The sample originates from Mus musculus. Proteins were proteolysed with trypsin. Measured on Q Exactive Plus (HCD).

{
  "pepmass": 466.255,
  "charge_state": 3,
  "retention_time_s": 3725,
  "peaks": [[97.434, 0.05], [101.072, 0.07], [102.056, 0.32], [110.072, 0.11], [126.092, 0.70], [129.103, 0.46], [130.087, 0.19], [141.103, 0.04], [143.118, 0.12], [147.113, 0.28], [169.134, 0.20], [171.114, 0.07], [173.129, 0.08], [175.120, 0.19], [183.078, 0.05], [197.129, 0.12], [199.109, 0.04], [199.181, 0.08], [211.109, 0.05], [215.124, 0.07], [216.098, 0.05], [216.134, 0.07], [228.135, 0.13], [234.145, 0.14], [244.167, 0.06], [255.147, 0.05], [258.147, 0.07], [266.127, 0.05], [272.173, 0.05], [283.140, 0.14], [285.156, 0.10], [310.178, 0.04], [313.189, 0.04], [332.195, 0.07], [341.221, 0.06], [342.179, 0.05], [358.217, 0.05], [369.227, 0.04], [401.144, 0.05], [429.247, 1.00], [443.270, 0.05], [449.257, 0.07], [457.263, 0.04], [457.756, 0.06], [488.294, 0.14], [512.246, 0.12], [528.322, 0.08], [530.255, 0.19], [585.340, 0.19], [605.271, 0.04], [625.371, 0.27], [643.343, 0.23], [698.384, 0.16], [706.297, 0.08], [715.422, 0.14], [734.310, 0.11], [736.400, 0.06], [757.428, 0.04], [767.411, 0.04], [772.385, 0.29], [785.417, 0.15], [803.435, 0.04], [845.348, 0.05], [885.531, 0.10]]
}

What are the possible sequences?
{"KGQESIEPVPGQK": 0.99}

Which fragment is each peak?
y4 at 429.247, y1-H2O at 129.103, immonium E at 102.056, b7 at 772.385, y1 at 147.113, y6 at 625.371, b6 at 643.343, y1-NH3 at 130.087, b5 at 530.255, int(PGQ) at 283.140, b5-H2O at 512.246, y5 at 528.322, y4++ at 215.124, y3 at 332.195, immonium Q at 101.072, y2-NH3 at 258.147, y7-H2O at 736.400, y6++ at 313.189

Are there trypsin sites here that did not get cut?
The missed-cleavage count is 1, with no cut after K1.

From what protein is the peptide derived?
Translation initiation factor eIF2B subunit gamma (Eif2b3, B1AUN2), residues 134 to 146.